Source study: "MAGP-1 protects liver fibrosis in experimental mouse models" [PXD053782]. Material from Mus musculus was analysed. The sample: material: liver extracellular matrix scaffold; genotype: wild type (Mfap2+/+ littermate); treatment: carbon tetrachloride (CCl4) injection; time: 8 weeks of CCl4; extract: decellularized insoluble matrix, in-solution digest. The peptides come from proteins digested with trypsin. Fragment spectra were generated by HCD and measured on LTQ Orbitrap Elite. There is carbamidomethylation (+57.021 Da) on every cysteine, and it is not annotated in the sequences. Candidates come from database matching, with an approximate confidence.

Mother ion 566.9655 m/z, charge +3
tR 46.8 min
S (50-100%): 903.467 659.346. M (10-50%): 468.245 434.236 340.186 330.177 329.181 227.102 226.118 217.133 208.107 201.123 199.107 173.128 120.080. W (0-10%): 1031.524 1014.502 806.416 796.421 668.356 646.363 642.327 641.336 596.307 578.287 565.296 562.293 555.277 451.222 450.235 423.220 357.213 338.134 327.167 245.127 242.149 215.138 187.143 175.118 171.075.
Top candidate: SLQPEIQPFPQTASR (prob. 0.99)
Chemical formula: C75H119N21O24; Precursor error: +0.6 ppm; Bonds covered: 10 of 14; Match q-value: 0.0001; Protein: Histidine-rich glycoprotein (Hrg, Q9ESB3); Protein's organism: Mus musculus; Measured neutral mass: 1697.875 Da; Order not fixed by the main ion series: S1-L2, P4-E5, T12-S14
Peak annotations:
- y6+, 659.35
- y8+, 903.47
- a2+, 173.13
- internal PE, 227.10
- b2+, 201.12
- internal LQPE, 468.25
- internal PEI, 340.19
- b3+, 329.18
- F immonium, 120.08
- internal QP, 226.12
- y6++, 330.18
- internal PE-CO, 199.11
- y4+, 434.24
- b5+, 555.28
- y5+, 562.29
- b7+, 796.42
- b6+, 668.36
- y1+, 175.12
- y7+, 806.42
- y6-NH3+, 642.33
- y2-NH3+, 245.13
- y9+, 1031.52
- y6-H2O+, 641.34
- internal PQT, 327.17
- internal LQ, 242.15
- internal PEIQP, 565.30
- y9-NH3+, 1014.50